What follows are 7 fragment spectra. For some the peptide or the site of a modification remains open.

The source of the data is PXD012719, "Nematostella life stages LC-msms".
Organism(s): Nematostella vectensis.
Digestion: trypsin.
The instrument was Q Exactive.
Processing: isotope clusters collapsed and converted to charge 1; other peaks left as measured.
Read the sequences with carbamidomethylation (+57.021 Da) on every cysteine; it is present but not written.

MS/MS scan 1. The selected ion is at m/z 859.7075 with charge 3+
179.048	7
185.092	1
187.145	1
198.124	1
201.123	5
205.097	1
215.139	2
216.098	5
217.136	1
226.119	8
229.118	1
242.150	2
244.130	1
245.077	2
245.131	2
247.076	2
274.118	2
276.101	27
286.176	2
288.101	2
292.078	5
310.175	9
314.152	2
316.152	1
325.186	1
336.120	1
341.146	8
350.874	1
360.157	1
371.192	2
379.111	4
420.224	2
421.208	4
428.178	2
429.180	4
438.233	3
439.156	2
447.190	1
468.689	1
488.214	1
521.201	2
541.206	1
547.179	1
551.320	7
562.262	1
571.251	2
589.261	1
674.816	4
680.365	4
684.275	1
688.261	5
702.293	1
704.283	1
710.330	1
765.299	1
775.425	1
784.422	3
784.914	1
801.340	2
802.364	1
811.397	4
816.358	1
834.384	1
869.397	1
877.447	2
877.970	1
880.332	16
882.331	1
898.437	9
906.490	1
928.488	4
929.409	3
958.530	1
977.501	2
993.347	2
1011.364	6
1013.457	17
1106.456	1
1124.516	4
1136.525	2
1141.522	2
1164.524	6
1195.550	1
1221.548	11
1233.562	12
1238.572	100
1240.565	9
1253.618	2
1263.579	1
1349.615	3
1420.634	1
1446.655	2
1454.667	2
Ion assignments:
310.175	y2
438.233	y3
551.320	y4
680.365	y5
811.397	y6
898.437	y7
1013.457	y8
1141.522	y9
1238.572	y10
292.078	b2
379.111	b3
765.299	b6
880.332	b7
1011.364	b8
420.224	y3-H2O
421.208	y3-NH3
562.262	y9-H2O^2+
1221.548	y10-NH3
1349.615	y11-NH3
674.816	y11-H2O^2+
547.179	b4-H2O
993.347	b8-H2O
1106.456	b9-H2O
198.124	internal QP-CO
201.123	internal SL
216.098	internal SQ
217.136	internal ML-CO
226.119	internal QP
229.118	internal LD
242.150	internal LQ
245.131	internal ML
247.076	internal DM
274.118	internal SW
316.152	internal SLD
341.146	internal PQD
360.157	internal LDM
371.192	internal ELQ
428.178	internal PQDS
447.190	internal SLDM
688.261	internal PQDSME
Best match: MCSWSLDMLSQPQDSMELQYK (confidence 0.99)
Mods: only the fixed ones; Bond coverage: 14 of 20; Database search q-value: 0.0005; Measured neutral mass: 2576.101 Da; Stretches of unproven order: M1-C2, W4-L6, L9-Q11, Y20-K21

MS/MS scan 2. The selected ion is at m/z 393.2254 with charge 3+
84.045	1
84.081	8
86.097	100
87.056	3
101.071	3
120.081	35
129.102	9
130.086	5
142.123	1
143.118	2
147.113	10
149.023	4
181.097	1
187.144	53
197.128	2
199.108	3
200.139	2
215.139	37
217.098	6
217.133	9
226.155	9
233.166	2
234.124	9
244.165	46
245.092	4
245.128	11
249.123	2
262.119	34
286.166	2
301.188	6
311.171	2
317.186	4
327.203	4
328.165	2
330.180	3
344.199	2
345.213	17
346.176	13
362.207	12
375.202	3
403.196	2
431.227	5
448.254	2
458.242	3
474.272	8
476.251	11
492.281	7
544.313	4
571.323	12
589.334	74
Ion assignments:
147.113	y1
244.165	y2
345.213	y3
492.281	y4
215.139	b2
362.207	b3
476.251	b4
589.334	b5
129.102	y1-H2O
130.086	y1-NH3
226.155	y2-H2O
327.203	y3-H2O
474.272	y4-H2O
286.166	y5-H2O^2+
197.128	b2-H2O
344.199	b3-H2O
458.242	b4-H2O
571.323	b5-H2O
187.144	a2
448.254	a4
181.097	internal TP-H2O
199.108	internal TP
217.133	internal PF-CO
234.124	internal FN-CO
245.128	internal PF
249.123	internal FT
262.119	internal FN
328.165	internal PFT-H2O
346.176	internal PFT
375.202	internal LFN
84.081	imm K-NH3
86.097	imm L/I
87.056	imm N
120.081	imm F
Best match: TLFNIPFTPK (confidence 0.99)
Mods: none; Bond coverage: 8 of 9; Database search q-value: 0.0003; Measured neutral mass: 1176.654 Da; Stretches of unproven order: T1-L2

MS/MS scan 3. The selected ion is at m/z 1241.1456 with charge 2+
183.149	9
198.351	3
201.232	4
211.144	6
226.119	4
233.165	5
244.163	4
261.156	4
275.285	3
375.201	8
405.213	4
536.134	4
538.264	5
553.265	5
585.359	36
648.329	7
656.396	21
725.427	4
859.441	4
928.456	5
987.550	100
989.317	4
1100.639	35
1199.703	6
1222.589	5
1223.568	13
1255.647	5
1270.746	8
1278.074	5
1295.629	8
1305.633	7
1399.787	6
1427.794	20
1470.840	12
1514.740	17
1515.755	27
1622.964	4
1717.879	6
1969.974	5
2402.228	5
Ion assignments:
585.359	y5
656.396	y6
987.550	y9
1100.639	y10
1199.703	y11
1270.746	y12
1399.787	y13
1470.840	y14
1717.879	y16
859.441	y16^2+
261.156	b2
375.201	b3
233.165	a2
183.149	internal IP-CO
211.144	internal IP
Best match: LFNFLESCAEAVIPAYAPIVEK (confidence 0.99)
Mods: only the fixed ones; Bond coverage: 11 of 21; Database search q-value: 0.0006; Measured neutral mass: 2480.277 Da; Stretches of unproven order: L1-F2, F4-E6, S7-C8, P14-Y16, P18-K22

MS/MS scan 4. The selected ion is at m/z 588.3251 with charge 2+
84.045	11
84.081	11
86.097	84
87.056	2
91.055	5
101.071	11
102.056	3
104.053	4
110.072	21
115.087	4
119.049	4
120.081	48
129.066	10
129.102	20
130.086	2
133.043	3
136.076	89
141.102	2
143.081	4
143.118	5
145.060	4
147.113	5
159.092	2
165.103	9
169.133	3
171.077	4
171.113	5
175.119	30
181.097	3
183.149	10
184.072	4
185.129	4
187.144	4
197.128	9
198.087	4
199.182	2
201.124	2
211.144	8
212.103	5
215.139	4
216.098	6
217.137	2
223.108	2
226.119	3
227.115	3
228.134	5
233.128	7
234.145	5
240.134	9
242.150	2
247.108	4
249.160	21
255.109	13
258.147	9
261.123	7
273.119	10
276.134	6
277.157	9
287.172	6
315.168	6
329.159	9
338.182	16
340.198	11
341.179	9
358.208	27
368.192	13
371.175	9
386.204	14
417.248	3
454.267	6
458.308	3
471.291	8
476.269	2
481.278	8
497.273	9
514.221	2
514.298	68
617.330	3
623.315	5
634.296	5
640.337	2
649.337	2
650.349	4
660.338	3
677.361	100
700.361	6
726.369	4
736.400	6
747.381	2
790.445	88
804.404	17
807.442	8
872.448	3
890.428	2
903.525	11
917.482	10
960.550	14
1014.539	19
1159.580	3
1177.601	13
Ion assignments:
175.119	y1
417.248	y3
514.298	y4
677.361	y5
790.445	y6
903.525	y7
960.550	y8
129.066	b2
216.098	b3
273.119	b4
386.204	b5
497.273	y4-NH3
660.338	y5-NH3
198.087	b3-H2O
255.109	b4-H2O
368.192	b5-H2O
481.278	b6-H2O
101.071	a2
358.208	a5
143.118	internal GL-CO
145.060	internal GS
171.113	internal GL
183.149	internal PL-CO
211.144	internal PL
233.128	internal YP-CO
240.134	internal SGL-H2O
249.160	internal LY-CO
258.147	internal SGL
261.123	internal YP
277.157	internal LY
315.168	internal GSGL
84.045	imm E-H2O
86.097	imm L/I
102.056	imm E
136.076	imm Y
Best match: AGSGLLYPLER (confidence 0.99)
Mods: none; Bond coverage: 8 of 10; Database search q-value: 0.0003; Measured neutral mass: 1174.636 Da; Stretches of unproven order: A1-G2, L9-E10

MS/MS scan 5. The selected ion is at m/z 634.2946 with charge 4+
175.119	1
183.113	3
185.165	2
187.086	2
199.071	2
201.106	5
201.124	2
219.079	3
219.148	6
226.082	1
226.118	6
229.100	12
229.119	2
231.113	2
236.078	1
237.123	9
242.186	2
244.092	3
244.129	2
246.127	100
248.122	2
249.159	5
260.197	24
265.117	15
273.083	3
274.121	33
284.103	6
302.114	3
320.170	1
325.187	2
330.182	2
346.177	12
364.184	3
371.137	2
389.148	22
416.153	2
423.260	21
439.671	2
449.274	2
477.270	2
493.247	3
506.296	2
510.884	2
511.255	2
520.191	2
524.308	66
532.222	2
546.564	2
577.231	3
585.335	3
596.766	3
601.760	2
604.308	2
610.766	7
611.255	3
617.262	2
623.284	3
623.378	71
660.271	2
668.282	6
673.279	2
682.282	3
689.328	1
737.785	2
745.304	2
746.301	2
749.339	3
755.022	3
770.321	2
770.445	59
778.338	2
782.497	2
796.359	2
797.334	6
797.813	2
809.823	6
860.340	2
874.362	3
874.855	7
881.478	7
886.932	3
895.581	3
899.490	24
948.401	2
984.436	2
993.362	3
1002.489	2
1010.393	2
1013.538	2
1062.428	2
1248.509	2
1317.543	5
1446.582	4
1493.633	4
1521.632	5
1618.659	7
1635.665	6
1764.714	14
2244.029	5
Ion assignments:
260.197	y2
423.260	y3
524.308	y4
623.378	y5
770.445	y6
899.490	y7
1013.538	y8
274.121	b2
389.148	b3
520.191	b4
439.671	b7^2+
993.362	b8
610.766	b10^2+
668.282	b11^2+
1521.632	b12
1635.665	b13
1764.714	b14
242.186	y2-H2O
506.296	y4-H2O
881.478	y7-H2O
2244.029	y18-NH3
371.137	b3-H2O
745.304	b6-H2O
860.340	b7-H2O
601.760	b10-H2O^2+
1317.543	b11-H2O
1618.659	b13-NH3
809.823	b13-NH3^2+
874.362	b14-NH3^2+
246.127	a2
1493.633	a12
183.113	internal VT-H2O
201.124	internal VT
226.082	internal NE-H2O
229.119	internal ID
237.123	internal TY-CO
244.092	internal NE
244.129	internal DK
265.117	internal TY
302.114	internal DW
346.177	internal VTY-H2O
364.184	internal VTY
477.270	internal VTYL
511.255	internal FVTY
Best match: CIDMDKDDKVDWNEFVTYLK (confidence 0.99)
Mods: only the fixed ones; Bond coverage: 14 of 19; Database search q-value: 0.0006; Measured neutral mass: 2533.149 Da; Stretches of unproven order: C1-I2, D5-D7, K9-V10, L19-K20

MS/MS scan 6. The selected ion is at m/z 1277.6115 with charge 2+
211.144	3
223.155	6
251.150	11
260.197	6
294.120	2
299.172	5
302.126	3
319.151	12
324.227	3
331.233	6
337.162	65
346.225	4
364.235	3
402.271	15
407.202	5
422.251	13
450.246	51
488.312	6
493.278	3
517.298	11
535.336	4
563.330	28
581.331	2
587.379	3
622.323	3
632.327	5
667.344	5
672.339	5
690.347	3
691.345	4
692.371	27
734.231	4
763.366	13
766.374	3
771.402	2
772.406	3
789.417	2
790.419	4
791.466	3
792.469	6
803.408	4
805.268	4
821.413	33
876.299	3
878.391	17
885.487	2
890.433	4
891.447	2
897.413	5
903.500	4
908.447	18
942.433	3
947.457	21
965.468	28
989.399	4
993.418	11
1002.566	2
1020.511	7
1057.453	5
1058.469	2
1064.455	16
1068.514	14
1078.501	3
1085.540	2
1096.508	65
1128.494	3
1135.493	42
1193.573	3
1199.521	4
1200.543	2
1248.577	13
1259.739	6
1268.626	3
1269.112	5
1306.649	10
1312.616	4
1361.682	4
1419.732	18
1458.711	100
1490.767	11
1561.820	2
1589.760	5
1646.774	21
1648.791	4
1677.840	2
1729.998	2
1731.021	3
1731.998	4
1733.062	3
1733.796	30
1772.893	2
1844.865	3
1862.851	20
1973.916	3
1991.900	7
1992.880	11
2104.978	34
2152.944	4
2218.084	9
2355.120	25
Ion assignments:
260.197	y2
331.233	y3
402.271	y4
517.298	y5
632.327	y6
763.366	y7
878.391	y8
993.418	y9
1064.455	y10
1135.493	y11
1248.577	y12
1458.711	y14
1589.760	y15
1646.774	y16
1733.796	y17
1862.851	y18
1991.900	y19
2104.978	y20
2355.120	y22
337.162	b3
450.246	b4
563.330	b5
692.371	b6
821.413	b7
908.447	b8
965.468	b9
1096.508	b10
1306.649	b12
1419.732	b13
1490.767	b14
2152.944	b20
319.151	b3-H2O
803.408	b7-H2O
890.433	b8-H2O
947.457	b9-H2O
1078.501	b10-H2O
772.406	b15-H2O^2+
422.251	a4
535.336	a5
1068.514	a10
211.144	internal PL
223.155	internal HI-CO
251.150	internal HI
324.227	internal PLI
364.235	internal HIL
493.278	internal HILE
581.331	internal PLIAAD
Best match: AQHILEESGMPLIAADDMDDAAIK (confidence 0.99)
Mods: none; Bond coverage: 20 of 23; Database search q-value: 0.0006; Measured neutral mass: 2553.208 Da; Stretches of unproven order: A1-Q2, P11-L12, I23-K24

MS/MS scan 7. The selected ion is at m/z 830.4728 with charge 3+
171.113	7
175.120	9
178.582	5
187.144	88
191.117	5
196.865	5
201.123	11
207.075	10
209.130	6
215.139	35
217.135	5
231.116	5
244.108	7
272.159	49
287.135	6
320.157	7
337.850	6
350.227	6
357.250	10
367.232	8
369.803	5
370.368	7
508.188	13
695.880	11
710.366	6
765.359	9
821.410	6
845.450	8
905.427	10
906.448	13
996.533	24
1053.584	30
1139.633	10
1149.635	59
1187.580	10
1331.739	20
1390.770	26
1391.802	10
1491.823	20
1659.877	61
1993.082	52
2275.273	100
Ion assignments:
1390.770	y12
695.880	y12^2+
1491.823	y13
996.533	y18^2+
2275.273	y21
215.139	b2
272.159	b3
367.232	b4-H2O
187.144	a2
171.113	internal LG
201.123	internal IS
287.135	internal TNA
Best match: TLGLLTTNALTPVKEQIISFAMK (confidence 0.60)
Measured neutral mass: 2488.397 Da